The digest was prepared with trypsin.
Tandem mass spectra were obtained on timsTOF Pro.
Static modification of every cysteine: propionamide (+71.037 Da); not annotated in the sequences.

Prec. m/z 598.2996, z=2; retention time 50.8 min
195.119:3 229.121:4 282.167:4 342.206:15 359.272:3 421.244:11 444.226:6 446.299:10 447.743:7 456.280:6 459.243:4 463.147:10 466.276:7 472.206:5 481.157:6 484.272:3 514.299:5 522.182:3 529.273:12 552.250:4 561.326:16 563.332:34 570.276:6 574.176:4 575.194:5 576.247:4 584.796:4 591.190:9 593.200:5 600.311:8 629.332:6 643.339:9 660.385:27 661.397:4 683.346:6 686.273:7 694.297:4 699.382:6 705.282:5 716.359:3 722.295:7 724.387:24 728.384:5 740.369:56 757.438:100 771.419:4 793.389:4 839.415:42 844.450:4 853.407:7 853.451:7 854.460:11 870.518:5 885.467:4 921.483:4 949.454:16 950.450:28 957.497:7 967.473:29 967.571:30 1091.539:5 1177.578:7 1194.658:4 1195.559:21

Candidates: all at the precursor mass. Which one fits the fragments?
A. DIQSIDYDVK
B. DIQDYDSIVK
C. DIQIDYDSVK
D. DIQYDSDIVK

Option: B; peptide: DIQDYDSIVK. Count the b and y ions that match: 3 for A, 8 for B, 3 for C and 6 for D.

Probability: 99%
Fragment assignments: 839.415 y7, 967.473 y8, 950.450 y8-NH3, 724.387 y6, 949.454 y8-H2O, 561.326 y5, 446.299 y4, 481.157 int(DYDS), 472.206 b4, 229.121 b2, 359.272 y3, 522.182 int(QDYD)